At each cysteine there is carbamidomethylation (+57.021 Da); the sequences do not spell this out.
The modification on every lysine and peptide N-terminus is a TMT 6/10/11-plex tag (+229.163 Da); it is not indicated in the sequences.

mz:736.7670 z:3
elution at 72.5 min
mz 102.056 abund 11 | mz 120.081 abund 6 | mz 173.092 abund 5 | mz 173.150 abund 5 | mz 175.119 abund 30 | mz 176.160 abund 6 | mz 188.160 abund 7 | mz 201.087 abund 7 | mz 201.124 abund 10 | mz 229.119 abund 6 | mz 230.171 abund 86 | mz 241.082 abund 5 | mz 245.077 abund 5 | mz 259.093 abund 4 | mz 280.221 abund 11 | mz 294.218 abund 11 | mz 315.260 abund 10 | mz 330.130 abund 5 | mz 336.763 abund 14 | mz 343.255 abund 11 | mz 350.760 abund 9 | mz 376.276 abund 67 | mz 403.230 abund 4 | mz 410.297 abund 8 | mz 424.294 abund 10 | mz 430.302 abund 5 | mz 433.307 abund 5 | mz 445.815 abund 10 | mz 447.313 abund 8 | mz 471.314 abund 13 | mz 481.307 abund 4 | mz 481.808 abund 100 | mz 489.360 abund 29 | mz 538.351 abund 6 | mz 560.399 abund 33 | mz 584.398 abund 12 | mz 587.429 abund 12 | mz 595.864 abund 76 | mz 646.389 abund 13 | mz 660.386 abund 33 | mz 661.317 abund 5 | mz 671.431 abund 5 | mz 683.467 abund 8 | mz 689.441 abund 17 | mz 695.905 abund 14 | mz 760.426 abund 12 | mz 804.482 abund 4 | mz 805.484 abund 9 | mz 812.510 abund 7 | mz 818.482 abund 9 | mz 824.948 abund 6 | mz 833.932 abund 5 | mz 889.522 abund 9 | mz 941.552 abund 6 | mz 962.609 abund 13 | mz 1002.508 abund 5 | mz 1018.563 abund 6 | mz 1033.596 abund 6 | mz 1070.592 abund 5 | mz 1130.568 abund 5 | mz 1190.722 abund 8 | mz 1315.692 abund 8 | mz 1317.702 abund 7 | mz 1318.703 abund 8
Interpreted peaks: 376.276 y1 +K; 489.360 y2 +I; 560.399 y3 +A; 689.441 y4 +E; 818.482 y5 +E; 889.522 y6 +A; 1018.563 y7 +E; 587.429 b1 +K; 294.218 b1++; 350.760 b2++ +I; 424.294 b3++ +F; 962.609 b4 +D; 481.808 b4++; 538.351 b5++ +I; 1190.722 b6 +D; 595.864 b6++; 660.386 b7++ +E; 695.905 b8++ +A; 760.426 b9++ +E; 824.948 b10++ +E; 671.431 y4-H2O; 173.092 int. EA-CO; 201.087 int. EA; 201.124 int. DI-CO; 229.119 int. DI; 241.082 int. EE-H2O; 245.077 int. DE; 259.093 int. EE; 330.130 int. EAE; 102.056 E immonium; 120.081 F immonium; 230.171 tag ion
Best match: KIFDIDEAEEAIK (0.99)
Modified residues: only the fixed ones
Mass error: +6.1 ppm
Bond coverage: 12 of 12
Protein match: Eukaryotic translation initiation factor 2 subunit 2 (Eif2s2, Q99L45)
Likely co-fragmented peptide: IQLVEEELDR [z=2] - 175.119 y1; 403.230 y3; 471.314 b2; 584.398 b3; 661.317 y5; 683.467 b4; 812.510 b5; 941.552 b6; 1002.508 y8; 1070.592 b7; 1130.568 y9

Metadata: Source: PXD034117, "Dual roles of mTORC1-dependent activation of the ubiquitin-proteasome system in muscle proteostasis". The material is from Mus musculus. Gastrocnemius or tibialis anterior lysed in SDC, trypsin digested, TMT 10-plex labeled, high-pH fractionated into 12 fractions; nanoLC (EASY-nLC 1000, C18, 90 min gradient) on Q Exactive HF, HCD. Sample details: material: skeletal muscle. enzyme=trypsin. The instrument in this experiment was Q Exactive HF.